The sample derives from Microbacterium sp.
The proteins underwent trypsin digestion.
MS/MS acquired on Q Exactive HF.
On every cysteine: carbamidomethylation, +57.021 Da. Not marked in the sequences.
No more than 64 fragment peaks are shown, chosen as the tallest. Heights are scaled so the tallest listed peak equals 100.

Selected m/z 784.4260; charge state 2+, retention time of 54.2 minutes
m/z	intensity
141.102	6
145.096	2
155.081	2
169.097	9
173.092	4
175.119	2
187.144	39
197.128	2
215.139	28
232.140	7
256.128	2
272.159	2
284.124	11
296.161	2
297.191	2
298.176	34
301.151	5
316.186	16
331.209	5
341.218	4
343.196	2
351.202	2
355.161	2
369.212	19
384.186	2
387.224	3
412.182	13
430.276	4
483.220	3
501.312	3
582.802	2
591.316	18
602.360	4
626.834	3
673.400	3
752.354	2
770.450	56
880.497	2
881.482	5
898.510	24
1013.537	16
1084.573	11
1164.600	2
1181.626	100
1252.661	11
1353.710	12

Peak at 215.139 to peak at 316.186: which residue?
The step is 101.047; threonine (T) has residue mass 101.048 and matches it.

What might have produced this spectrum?
TLTAPADQPATAVVGR (prob. 99%)

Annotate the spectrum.
141.10	int. AP-CO
145.10	int. TA-CO
155.08	int. TA-H2O
169.10	int. AP
173.09	int. TA
175.12	y1
187.14	a2
197.13	b2-H2O
215.14	b2
232.14	y2
272.16	int. TAV
284.12	int. PAD
298.18	b3-H2O
316.19	b3
331.21	y3
343.20	int. ATAV
355.16	int. APAD
369.21	b4-H2O
387.22	b4
412.18	int. PADQ
430.28	y4
501.31	y5
582.80	y12-NH3 2+
591.32	y12 2+
602.36	y6
626.83	y13 2+
673.40	y7
770.45	y8
880.50	y9-H2O
881.48	y9-NH3
898.51	y9
1013.54	y10
1084.57	y11
1164.60	y12-NH3
1181.63	y12
1252.66	y13
1353.71	y14

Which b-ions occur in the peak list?
b2, b3 and b4.

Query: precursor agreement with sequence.
The calculated value is m/z 784.4256, and the resulting error is +0.6 ppm.

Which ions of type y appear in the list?
y1, y2, y3, y4, y5, y6, y7, y8, y9, y10, y11, y12, y13 and y14.